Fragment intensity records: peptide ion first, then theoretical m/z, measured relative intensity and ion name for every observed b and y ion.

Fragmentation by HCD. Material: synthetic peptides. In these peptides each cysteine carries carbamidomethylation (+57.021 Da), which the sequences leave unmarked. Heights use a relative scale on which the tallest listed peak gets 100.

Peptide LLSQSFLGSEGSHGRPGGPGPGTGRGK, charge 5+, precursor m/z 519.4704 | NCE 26
602.298  100 y20^3
718.026  71 y23^3
639.993  66 y21^3
227.175  24 b2
689.016  24 y22^3
583.291  20 y19^3
511.266  18 y17^3
519.599  18 b15^3
463.248  10 y15^3
554.280  9 y18^3
676.366  9 b6
625.839  8 y14^2
147.113  7 y1
641.322  7 b20^3
672.379  5 y7
694.369  5 y15^2
760.712  5 y24^3
766.395  5 y17^2
902.943  5 y20^2
314.170  4 y11^3
314.207  4 b3
492.259  4 y16^3
529.298  4 b5
789.723  4 y25^3
204.134  3 y2
442.266  3 b4
575.326  3 y6
336.693  2 y7^2
883.474  2 y10

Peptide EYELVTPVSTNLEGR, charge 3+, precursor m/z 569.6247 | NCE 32
776.390  100 y7
293.113  86 b2
422.156  71 b3
232.140  64 y2
972.511  50 y9
361.183  43 y3
588.310  36 y5
474.267  29 y4
486.759  29 y9^2
535.240  29 b4
689.358  29 y6
735.356  21 b6
875.458  21 y8
175.119  14 y1
537.283  14 y10^2
634.308  14 b5

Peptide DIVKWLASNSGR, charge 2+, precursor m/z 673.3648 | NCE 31
890.448  100 y8
704.369  57 y7
591.284  39 y6
229.118  33 b2
1018.543  31 y9
509.775  27 y9^2
520.247  14 y5
642.361  12 b5
328.187  10 b3
559.309  10 y10^2
1117.611  7 y10
456.282  4 b4
755.445  4 b6
175.119  2 y1
433.215  2 y4
615.851  2 y11^2
319.172  1 y3
826.482  1 b7

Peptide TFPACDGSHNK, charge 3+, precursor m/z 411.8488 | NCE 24
493.211  100 y9^2
817.326  18 y7
249.123  13 b2
888.363  11 y8
444.685  7 y8^2
261.156  5 y2
542.268  5 y5
657.295  5 y6
409.167  4 y7^2
147.113  3 y1
271.638  1 y5^2
398.215  1 y3
566.746  1 y10^2

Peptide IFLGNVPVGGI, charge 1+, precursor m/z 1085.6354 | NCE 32
442.266  100 y5
261.160  25 b2
644.377  17 b6
545.308  11 b5
541.334  9 y6
345.213  7 y4
246.145  5 y3
374.244  5 b3
189.123  3 y2
741.429  3 b7
132.102  2 y1
431.265  2 b4

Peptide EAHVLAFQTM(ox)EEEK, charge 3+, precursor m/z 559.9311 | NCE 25
782.324  100 y6
621.336  93 b6
768.404  42 b7
681.276  29 y5
550.298  22 b5
910.382  22 y7
391.665  20 y6^2
621.290  18 y10^2
437.214  16 b4
534.241  16 y4
276.155  15 y2
338.146  15 b3
384.706  12 b7^2
147.113  11 y1
564.747  11 y9^2
774.872  11 y13^2
670.824  9 y11^2
896.462  9 b8
455.695  8 y7^2
499.259  8 b9^2
448.735  7 b8^2
311.171  6 b6^2
405.198  6 y3
529.229  6 y8^2
739.353  6 y12^2
219.111  4 b4^2
341.142  4 y5^2
997.510  4 b9
701.819  3 b12^2
1128.488  3 y9

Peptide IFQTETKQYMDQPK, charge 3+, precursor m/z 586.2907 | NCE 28
822.390  100 y13^2
748.856  97 y12^2
684.827  57 y11^2
261.160  29 b2
781.355  21 y6
244.166  19 y2
569.782  13 y9^2
618.292  13 y5
487.251  12 y4
634.303  12 y10^2
570.290  11 b9^2
909.413  11 y7
372.224  10 y3
147.113  9 y1
389.218  6 b3
1037.508  3 y8
1138.556  3 y9
1139.573  3 b9
1267.599  3 y10
309.649  2 y5^2
519.258  2 y8^2
619.309  2 b5
1368.646  2 y11

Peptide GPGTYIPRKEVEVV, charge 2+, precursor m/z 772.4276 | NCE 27
713.888  100 b13^2
664.354  49 b12^2
955.557  48 y8
589.298  20 b6
1068.641  17 y9
313.151  16 b4
1231.704  14 y10
599.833  13 b11^2
476.214  10 b5
212.103  9 b3
550.298  9 b10^2
155.081  8 b2
666.880  7 y11^2
695.390  6 y12^2
217.155  5 y2
1198.658  5 b11
118.086  4 y1

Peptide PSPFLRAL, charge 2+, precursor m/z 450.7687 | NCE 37
716.445  100 y6
619.393  89 y5
803.477  43 y7
472.324  41 y4
185.092  25 b2
358.726  14 y6^2
359.240  14 y3
132.102  8 y1
203.139  2 y2
310.200  2 y5^2

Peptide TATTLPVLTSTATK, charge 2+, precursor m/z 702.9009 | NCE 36
917.530  100 y9
173.092  41 b2
721.409  25 y7
608.325  23 y6
507.277  17 y5
420.245  12 y4
274.140  11 b3
459.269  8 y9^2
652.377  8 y13^2
820.477  8 y8
1030.614  8 y10
248.160  7 y2
319.198  6 y3
375.187  5 b4
1131.662  5 y11
147.113  3 y1
488.271  3 b5
1232.710  3 y12

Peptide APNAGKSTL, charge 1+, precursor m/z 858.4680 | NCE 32
539.294  100 b6
283.140  94 b3
354.177  86 b4
411.199  63 b5
626.326  62 b7
727.373  51 b8
505.298  49 y5
448.277  46 y4
576.335  38 y6
787.431  35 y8

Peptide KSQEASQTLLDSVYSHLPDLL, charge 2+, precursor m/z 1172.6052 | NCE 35
457.266  100 y4
887.934  59 b16^2
570.350  45 y5
973.495  39 b9
944.476  37 b17^2
1201.606  32 b11
245.186  30 y2
1086.579  30 b10
1108.558  30 y20^2
544.273  29 b5
473.235  28 b4
1050.516  27 b19^2
860.411  24 b8
344.193  23 b3
707.409  23 y6
759.363  23 b7
1143.604  21 y10
644.823  20 b12^2
1387.706  20 b13
794.441  19 y7
631.305  18 b6
957.504  18 y8
601.307  16 b11^2
543.793  15 b10^2

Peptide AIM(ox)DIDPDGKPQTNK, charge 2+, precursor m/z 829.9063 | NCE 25
984.511  100 y9
587.315  50 y5
1099.538  47 y10
737.846  41 y13^2
675.302  40 b6
447.191  39 b4
772.431  23 y7
560.275  22 b5
332.164  17 b3
1327.649  13 y12
1072.498  8 b10
1212.622  8 y11
261.156  7 y2
362.203  7 y3
185.128  6 b2
887.382  6 b8
794.388  5 y14^2
606.815  4 y11^2
147.113  3 y1
492.759  3 y9^2
664.328  3 y12^2
944.403  3 b9
1297.609  3 b12
1474.684  3 y13
490.262  2 y4
550.273  2 y10^2
715.410  2 y6
756.854  2 b14^2
1398.657  2 b13
1512.700  2 b14